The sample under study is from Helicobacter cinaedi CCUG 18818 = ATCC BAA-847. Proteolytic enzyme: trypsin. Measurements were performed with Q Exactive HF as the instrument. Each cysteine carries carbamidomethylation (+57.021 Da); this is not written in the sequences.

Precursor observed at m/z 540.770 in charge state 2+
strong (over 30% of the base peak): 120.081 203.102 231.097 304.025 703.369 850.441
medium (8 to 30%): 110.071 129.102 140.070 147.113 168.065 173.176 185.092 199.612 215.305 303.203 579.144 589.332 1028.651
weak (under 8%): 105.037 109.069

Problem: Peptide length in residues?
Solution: Residues: 10.

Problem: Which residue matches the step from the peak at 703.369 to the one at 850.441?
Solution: Between the peaks lies a gap of 147.072, matching phenylalanine (F), for which the residue mass is 147.068.

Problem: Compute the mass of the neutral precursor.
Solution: Neutral mass = 2 × (m/z − 1.00728) = 1079.525 Da.

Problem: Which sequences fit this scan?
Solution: TEFNSAQGVK
Conf.: high

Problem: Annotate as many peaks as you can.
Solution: y1 at 147.113, y3 at 303.203, y6 at 589.332, y7 at 703.369, y8 at 850.441, b2 at 231.097, y1-H2O at 129.102, a2 at 203.102, immonium F at 120.081

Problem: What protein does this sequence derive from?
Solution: Isocitrate dehydrogenase [NADP] (HCBAA847_2314, A0AAI8MQD2), residues 691 to 700; it is shared, with other genes numbering 1.